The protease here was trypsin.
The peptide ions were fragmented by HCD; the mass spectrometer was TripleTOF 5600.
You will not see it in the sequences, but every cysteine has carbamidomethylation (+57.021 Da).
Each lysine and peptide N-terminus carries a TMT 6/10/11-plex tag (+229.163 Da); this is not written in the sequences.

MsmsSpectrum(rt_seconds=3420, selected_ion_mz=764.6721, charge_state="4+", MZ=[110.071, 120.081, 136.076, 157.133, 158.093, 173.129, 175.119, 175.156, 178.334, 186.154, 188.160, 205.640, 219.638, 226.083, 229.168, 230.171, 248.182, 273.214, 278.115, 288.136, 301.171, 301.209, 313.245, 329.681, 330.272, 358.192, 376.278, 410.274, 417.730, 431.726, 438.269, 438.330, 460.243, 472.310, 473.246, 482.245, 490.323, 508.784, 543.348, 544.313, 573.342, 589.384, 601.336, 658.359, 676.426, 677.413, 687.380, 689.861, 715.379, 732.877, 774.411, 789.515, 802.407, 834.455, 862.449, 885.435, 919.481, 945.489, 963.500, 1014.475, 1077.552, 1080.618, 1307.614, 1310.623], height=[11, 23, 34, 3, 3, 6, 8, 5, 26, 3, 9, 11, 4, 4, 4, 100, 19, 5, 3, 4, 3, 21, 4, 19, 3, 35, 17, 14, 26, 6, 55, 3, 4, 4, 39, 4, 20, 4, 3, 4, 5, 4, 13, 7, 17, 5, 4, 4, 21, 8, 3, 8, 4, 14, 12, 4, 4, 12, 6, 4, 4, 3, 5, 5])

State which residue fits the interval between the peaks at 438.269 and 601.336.
The two peaks differ by 163.067; this matches tyrosine (Y), residue mass 163.063.

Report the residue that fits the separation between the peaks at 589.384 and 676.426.
The distance between the peaks is 87.042, which fits the residue mass of serine (S), 87.032.

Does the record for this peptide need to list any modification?
Negative.

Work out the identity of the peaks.
y1 +K	376.278
y2 +N	490.323
y3 +V	589.384
y4 +S	676.426
y5 +I	789.515
y7 +YQ	1080.618
b1 +A	301.209
b2 +H	438.269
b2^2	219.638
b3 +Y	601.336
b3^2	301.171
b4 +G	658.359
b4^2	329.681
b5 +G	715.379
b5^2	358.192
b6 +F	862.449
b6^2	431.726
b7 +T	963.500
b7^2	482.245
y2-18	472.310
b7-18	945.489
b7-18^2	473.246
a1	273.214
a2	410.274
a3	573.342
a5	687.380
a6	834.455
int. YGG	278.115
int. ANK	543.348
immonium H	110.071
immonium F	120.081
immonium Y	136.076
whole tag	230.171

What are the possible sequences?
AHYGGFTVQNEANKYQISVNK - confident, 99%